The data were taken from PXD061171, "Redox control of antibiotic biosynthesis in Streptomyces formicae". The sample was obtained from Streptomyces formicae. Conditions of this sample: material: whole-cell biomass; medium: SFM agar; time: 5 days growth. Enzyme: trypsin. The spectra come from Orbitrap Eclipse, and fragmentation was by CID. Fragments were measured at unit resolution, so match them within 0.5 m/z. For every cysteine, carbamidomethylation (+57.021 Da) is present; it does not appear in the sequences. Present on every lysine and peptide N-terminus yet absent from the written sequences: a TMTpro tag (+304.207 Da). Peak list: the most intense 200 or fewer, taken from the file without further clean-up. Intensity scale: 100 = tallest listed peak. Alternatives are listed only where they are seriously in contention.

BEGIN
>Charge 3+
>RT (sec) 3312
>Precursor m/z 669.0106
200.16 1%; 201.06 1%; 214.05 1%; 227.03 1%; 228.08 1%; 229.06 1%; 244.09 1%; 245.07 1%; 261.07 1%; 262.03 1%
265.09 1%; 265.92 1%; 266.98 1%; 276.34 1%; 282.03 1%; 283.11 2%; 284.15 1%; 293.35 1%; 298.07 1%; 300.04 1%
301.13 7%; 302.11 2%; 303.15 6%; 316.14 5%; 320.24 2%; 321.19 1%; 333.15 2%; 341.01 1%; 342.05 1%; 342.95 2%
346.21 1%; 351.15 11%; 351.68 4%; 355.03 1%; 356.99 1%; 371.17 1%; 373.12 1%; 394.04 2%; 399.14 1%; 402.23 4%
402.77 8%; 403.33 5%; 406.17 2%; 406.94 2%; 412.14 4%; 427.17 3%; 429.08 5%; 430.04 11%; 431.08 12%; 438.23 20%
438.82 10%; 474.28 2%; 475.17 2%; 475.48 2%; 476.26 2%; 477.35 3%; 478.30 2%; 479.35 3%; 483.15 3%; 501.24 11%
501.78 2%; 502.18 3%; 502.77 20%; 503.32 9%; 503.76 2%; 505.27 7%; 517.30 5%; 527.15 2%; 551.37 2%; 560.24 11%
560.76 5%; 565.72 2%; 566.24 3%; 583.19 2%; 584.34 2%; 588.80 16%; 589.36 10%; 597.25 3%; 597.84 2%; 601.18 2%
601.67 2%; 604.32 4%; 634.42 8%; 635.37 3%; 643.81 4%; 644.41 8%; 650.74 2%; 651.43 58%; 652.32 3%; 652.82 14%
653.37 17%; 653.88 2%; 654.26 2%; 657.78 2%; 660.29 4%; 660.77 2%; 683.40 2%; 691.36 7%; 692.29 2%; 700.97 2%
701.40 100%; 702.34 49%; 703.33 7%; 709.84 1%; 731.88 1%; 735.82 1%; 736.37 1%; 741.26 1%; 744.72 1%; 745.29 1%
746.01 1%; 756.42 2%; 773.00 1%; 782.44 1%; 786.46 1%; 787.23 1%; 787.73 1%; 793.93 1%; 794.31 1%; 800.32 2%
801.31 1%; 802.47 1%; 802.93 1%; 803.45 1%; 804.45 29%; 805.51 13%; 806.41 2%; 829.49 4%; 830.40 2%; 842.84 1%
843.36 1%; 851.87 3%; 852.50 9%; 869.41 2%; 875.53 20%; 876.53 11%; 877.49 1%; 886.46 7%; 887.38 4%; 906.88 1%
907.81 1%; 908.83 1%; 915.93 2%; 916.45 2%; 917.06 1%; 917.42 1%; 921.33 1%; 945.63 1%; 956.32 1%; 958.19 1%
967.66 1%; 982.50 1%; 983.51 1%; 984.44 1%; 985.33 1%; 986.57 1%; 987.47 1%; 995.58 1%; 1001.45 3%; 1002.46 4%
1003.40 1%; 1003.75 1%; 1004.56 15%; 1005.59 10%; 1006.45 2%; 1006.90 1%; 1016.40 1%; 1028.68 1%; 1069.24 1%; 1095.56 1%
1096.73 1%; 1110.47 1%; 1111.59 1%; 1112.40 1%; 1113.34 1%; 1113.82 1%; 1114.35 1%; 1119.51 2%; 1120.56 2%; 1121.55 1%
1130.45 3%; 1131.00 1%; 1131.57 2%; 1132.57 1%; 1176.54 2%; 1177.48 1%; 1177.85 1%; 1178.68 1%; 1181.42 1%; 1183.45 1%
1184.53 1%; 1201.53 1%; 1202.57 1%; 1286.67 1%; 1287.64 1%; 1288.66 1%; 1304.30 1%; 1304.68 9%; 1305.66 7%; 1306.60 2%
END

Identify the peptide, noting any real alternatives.
TVEGLAEDGQPSDVQR
Confidence: 99%

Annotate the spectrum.
y2 303.15, y3 402.23, y4 517.30, y5 604.32, y6 701.40, y6++ 351.15, y7 829.49, y8 886.46, y9 1001.45, y9++ 501.24, y10 1130.45, y10++ 565.72, y15++ 800.32, b1 406.17, b2 505.27, b3 634.42, b4 691.36, b5 804.45, b5++ 402.77, b6 875.53, b6++ 438.23, b7 1004.56, b7++ 502.77, b8 1119.51, b8++ 560.24, b9++ 588.80, b10 1304.68, b10++ 652.82, y6-H2O 683.40, a2 477.35, b3 13C 635.37, b4 13C 692.29, y6 13C 702.34, b5 13C 805.51, y7 13C 830.40, b6 13C 876.53, y8 13C 887.38, b7 13C 1005.59, b8 13C 1120.56, b10 13C 1305.66